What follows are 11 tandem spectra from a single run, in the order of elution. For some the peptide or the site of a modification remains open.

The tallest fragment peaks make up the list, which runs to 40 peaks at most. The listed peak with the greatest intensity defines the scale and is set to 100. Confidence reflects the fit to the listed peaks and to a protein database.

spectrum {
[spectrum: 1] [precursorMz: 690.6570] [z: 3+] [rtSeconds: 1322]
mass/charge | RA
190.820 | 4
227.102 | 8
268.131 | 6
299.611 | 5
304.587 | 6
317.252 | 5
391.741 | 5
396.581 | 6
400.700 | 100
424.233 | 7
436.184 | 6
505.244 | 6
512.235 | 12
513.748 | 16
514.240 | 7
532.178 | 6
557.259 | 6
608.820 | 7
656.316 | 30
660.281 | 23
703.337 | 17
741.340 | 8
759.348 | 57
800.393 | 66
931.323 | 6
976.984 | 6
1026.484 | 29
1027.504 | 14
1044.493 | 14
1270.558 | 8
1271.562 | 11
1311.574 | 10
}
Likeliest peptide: SHVGC[Trioxidation]KVPTSPEPPTGDTGR
How sure: 30%
Next best: something else - 70%
What each peak is:
- internal PE, 227.102
- y8^2+, 400.700
- internal VGC[Trioxidation]K, 436.184
- y5, 505.244
- internal PTSPE, 512.235
- y10^2+, 513.748
- b5, 532.178
- y11^2+, 557.259
- y13^2+, 656.316
- b6, 660.281
- y7, 703.337
- b7-H2O, 741.340
- b7, 759.348
- y8, 800.393
- y10, 1026.484
- b10, 1044.493
- b12, 1270.558
- b12 M+1, 1271.562

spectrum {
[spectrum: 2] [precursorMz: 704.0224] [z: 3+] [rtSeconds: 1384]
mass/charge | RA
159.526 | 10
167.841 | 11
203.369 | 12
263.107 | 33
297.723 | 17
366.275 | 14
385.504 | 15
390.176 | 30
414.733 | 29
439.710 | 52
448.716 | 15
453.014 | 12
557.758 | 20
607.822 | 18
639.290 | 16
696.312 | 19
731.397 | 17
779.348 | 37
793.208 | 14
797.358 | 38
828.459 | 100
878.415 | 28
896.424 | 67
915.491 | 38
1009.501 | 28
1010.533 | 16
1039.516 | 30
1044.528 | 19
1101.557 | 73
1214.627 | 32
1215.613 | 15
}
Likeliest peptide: [Carbamidomethyl]-HASASQGTVIGESPAAGQSVAK
How sure: 35%
Next best: something else - 65%
What each peak is:
- b8-H2O^2+, 390.176
- y9^2+, 414.733
- b9-H2O^2+, 439.710
- b9^2+, 448.716
- y13^2+, 607.822
- b6, 639.290
- b7, 696.312
- y8, 731.397
- b8-H2O, 779.348
- b8, 797.358
- y9, 828.459
- b9-H2O, 878.415
- b9, 896.424
- y10, 915.491
- b10, 1009.501
- y11, 1044.528
- y12, 1101.557
- y13, 1214.627

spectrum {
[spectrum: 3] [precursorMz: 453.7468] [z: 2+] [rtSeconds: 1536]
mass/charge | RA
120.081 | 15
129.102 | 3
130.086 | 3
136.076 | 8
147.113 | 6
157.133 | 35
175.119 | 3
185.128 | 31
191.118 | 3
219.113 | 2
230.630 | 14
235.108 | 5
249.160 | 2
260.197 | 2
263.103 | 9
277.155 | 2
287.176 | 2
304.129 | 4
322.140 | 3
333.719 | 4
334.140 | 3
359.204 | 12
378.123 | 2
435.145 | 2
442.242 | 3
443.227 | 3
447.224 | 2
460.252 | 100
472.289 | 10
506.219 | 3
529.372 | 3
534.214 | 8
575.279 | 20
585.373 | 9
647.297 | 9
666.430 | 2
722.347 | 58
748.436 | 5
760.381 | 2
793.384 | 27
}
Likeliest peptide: C[Pyro-carbamidomethyl]PHGVILK
How sure: 40%
Next best: something else - 60%
What each peak is:
- y1-H2O, 129.102
- y1-NH3, 130.086
- y1, 147.113
- y2, 260.197
- y6^2+, 333.719
- b3, 378.123
- b4, 435.145
- a5, 506.219
- y5, 529.372
- b5, 534.214
- b6, 647.297
- y6, 666.430
- b7, 760.381

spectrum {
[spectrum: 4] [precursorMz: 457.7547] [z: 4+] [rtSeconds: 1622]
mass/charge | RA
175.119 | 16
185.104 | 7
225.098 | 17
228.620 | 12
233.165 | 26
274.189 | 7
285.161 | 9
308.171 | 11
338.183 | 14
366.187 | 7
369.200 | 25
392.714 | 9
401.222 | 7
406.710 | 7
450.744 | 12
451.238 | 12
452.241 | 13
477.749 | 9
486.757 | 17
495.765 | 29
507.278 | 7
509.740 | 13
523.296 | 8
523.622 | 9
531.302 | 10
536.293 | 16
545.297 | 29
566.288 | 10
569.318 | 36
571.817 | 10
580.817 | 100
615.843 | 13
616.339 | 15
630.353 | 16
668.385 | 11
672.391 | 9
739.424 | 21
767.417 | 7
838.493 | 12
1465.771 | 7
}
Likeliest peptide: FLSHLPAHSVAVLSGHR
How sure: 99%
PTMs: none
Protein's organism: Ferrimicrobium acidiphilum
What each peak is:
- y1, 175.119
- y3^2+, 185.104
- internal SH, 225.098
- y4^2+, 228.620
- a2, 233.165
- y5^2+, 285.161
- internal LSH, 338.183
- y3, 369.200
- b8^2+, 452.241
- b9-H2O^2+, 486.757
- b9^2+, 495.765
- y15^3+, 523.296
- b10-H2O^2+, 536.293
- b10^2+, 545.297
- y5, 569.318
- b11-H2O^2+, 571.817
- b11^2+, 580.817
- y12^2+, 615.843
- y12^2+ M+1, 616.339
- b12^2+, 630.353
- y6, 668.385
- y13^2+, 672.391
- y7, 739.424
- y8, 838.493

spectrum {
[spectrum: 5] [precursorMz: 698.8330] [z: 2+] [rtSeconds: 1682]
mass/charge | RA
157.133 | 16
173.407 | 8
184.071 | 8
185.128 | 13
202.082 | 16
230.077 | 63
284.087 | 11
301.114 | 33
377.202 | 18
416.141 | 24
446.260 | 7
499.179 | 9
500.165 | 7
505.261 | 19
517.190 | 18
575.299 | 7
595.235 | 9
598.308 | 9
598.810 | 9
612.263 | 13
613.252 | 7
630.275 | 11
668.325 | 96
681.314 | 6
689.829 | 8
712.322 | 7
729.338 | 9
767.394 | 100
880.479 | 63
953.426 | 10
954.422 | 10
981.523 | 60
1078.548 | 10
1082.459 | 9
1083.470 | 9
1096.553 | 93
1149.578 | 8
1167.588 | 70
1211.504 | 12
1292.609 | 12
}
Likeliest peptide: N[Deamidated]NADTLVYQTEK
How sure: 60%
Next best: NN[Deamidated]ADTLVYQTEK - 40%
The fragments leave the site open.
Protein's organism: Ferrimicrobium acidiphilum
What each peak is for the leading candidate:
- a2, 202.082
- b2, 230.077
- b3-NH3, 284.087
- b3, 301.114
- y3, 377.202
- b4, 416.141
- b5-H2O, 499.179
- b5-NH3, 500.165
- y4, 505.261
- b5, 517.190
- y10-H2O^2+, 575.299
- b6-H2O, 612.263
- b6-NH3, 613.252
- b6, 630.275
- y5, 668.325
- precursor-H2O^2+, 689.829
- b7-NH3, 712.322
- b7, 729.338
- y6, 767.394
- y7, 880.479
- y8, 981.523
- y9-H2O, 1078.548
- y9, 1096.553
- y10-H2O, 1149.578
- y10, 1167.588

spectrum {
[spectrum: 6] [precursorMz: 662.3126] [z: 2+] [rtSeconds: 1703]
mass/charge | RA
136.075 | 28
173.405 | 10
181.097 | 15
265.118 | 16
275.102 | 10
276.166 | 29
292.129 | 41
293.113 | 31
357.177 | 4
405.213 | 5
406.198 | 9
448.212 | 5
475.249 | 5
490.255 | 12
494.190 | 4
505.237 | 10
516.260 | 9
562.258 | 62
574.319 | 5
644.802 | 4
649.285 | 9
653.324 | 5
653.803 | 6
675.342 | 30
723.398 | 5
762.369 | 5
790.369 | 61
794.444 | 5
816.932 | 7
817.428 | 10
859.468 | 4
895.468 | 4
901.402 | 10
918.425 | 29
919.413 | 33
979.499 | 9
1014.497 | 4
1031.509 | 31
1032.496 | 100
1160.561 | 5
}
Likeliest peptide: YQLQ[Deamidated]DLGGGDTR
How sure: 80%
Next best: YQ[Deamidated]LQDLGGGDTR - 15%
The fragments leave the site open.
Protein's organism: Ferrimicrobium acidiphilum
What each peak is for the leading candidate:
- immonium Y, 136.075
- b2-NH3, 275.102
- y2, 276.166
- b2, 292.129
- b3, 405.213
- y4, 448.212
- y5, 505.237
- y6, 562.258
- b5, 649.285
- precursor-NH3^2+, 653.803
- y7, 675.342
- b6, 762.369
- y8, 790.369
- y9-H2O, 901.402
- y9, 919.413
- y10, 1032.496
- y11, 1160.561

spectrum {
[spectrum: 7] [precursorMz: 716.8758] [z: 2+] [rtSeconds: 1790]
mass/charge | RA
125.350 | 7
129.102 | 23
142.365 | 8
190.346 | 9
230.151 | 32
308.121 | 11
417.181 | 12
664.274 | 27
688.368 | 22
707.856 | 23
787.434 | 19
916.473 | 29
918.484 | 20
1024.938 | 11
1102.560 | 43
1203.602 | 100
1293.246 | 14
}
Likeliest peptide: TKTWQ[Deamidated]VALQ[Deamidated]EAR
How sure: 90%
PTMs: deamidation on Q5 and deamidation on Q9
Protein's organism: Ferrimicrobium acidiphilum
What each peak is:
- b2, 230.151
- internal TWQ[Deamidated], 417.181
- y6, 688.368
- y7, 787.434
- y8, 916.473
- y9, 1102.560
- y10, 1203.602

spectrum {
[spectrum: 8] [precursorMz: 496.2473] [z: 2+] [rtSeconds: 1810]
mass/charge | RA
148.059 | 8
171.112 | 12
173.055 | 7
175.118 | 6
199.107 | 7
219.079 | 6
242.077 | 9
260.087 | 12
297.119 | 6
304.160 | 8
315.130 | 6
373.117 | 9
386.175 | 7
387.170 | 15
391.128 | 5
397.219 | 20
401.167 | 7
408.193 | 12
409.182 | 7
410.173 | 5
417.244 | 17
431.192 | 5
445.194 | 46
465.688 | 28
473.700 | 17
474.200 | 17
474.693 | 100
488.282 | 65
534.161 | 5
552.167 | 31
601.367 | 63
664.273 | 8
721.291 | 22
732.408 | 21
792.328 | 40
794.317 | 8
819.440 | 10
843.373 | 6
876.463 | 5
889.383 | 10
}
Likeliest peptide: N[Deamidated]GSMLAIER
How sure: 99%
PTMs: deamidation on N1
Protein's organism: Ferrimicrobium acidiphilum
What each peak is:
- b2, 173.055
- y1, 175.118
- b3-H2O, 242.077
- b3, 260.087
- y2, 304.160
- b4-H2O, 373.117
- b4, 391.128
- y3, 417.244
- y4, 488.282
- y5, 601.367
- y6, 732.408
- y7, 819.440
- y8, 876.463

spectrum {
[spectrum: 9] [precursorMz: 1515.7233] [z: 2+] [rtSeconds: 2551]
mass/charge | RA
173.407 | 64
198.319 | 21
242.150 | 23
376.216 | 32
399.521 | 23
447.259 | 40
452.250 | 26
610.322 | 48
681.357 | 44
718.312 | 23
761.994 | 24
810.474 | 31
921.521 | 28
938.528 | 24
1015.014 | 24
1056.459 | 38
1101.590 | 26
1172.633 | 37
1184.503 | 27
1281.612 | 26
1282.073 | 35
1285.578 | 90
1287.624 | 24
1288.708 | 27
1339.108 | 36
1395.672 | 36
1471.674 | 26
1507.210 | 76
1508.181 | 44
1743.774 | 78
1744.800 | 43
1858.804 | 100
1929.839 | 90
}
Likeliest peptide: GLALNLN[Deamidated]LQYAN[Deamidated]GNTSVTQEMDAYASAAK
How sure: 50%
Next best: GLALN[Deamidated]LNLQYAN[Deamidated]GNTSVTQEMDAYASAAK - 40%
The fragments leave the site open.
Protein's organism: Ferrimicrobium acidiphilum
What each peak is for the leading candidate:
- b3, 242.150
- y4, 376.216
- y5, 447.259
- b5-NH3, 452.250
- y6, 610.322
- y7, 681.357
- b8, 810.474
- b9-NH3, 921.521
- b9, 938.528
- y10, 1056.459
- b10, 1101.590
- b11, 1172.633
- y11, 1184.503
- y24^2+, 1281.612
- y12, 1285.578
- y14, 1471.674
- precursor-NH3^2+, 1507.210
- y17, 1743.774
- y18, 1858.804
- y19, 1929.839

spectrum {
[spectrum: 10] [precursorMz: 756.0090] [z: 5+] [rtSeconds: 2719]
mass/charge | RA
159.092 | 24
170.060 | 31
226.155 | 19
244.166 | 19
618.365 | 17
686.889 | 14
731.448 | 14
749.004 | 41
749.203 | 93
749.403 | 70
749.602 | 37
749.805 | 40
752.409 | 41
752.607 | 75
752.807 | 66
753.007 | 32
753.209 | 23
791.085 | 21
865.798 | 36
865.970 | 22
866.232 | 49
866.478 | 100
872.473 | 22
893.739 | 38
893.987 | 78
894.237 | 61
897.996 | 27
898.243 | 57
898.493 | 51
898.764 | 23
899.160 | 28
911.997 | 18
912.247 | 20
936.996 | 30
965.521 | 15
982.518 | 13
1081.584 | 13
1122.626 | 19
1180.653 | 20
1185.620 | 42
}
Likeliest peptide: WQERPLATVVPKPGETIELEEIHDYLLGLGFPK isolated at M+1
How sure: 90%
PTMs: none
Protein's organism: Ferrimicrobium acidiphilum
What each peak is:
- immonium W, 159.092
- y2-H2O, 226.155
- y2, 244.166
- y6, 618.365
- y12^2+, 686.889
- y7, 731.448
- precursor-NH3^5+, 752.409
- precursor-NH3^5+ M+1, 752.607
- precursor-NH3^5+ M+2, 752.807
- precursor-NH3^5+ M+3, 753.007
- y23^3+, 865.798
- y15^2+, 872.473
- y16^2+, 936.996
- y26^3+, 965.521
- b8, 982.518
- b9, 1081.584
- y10, 1122.626
- b10, 1180.653
- y21^2+, 1185.620

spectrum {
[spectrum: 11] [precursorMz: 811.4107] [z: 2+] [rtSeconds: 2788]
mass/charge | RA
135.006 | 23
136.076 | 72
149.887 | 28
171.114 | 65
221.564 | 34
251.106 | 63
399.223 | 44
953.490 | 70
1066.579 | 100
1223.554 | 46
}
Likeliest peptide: VALDPATLDGIYAATM
How sure: 90%
PTMs: none
Protein's organism: Ferrimicrobium acidiphilum
What each peak is:
- immonium Y, 136.076
- b2, 171.114
- y2, 251.106
- b4, 399.223
- b10, 953.490
- b11, 1066.579

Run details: Organism(s): Ferrimicrobium acidiphilum DSM 19497. Experimental condition: strain: DSM 19497; material: cells. Peptides were produced with trypsin as the protease. The spectra come from Orbitrap Fusion, and fragmentation was by HCD.